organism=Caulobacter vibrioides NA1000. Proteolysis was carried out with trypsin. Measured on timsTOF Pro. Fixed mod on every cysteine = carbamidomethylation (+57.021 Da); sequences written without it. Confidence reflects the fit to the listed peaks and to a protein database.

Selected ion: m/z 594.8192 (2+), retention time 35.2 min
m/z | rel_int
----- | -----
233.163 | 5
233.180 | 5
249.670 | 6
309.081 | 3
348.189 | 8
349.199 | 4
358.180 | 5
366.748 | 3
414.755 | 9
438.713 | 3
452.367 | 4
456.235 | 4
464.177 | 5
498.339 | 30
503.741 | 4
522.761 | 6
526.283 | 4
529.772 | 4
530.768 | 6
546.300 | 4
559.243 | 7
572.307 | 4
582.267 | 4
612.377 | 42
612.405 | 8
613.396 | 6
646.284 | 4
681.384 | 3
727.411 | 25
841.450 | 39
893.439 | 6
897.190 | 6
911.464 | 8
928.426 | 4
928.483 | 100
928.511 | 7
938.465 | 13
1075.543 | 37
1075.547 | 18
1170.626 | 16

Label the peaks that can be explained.
498.339 y4, 612.377 y5 +N, 727.411 y6 +D, 841.450 y7 +N, 928.483 y8 +S, 1075.547 y9 +F, 348.189 b3 +IFS, 911.464 y8-NH3, 456.235 y8-NH3^2, 529.772 y9-NH3^2, 559.243 b5-H2O, 233.163 a2, 464.177 int. FSND

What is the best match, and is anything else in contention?
1. IFSNDNPLLR (99%)

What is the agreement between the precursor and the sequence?
The expected m/z is 594.8222, making the error -5.1 ppm.

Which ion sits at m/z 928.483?
For m/z 928.483, the assignment is y8: the last 8 residues (SNDNPLLR), charge 1+.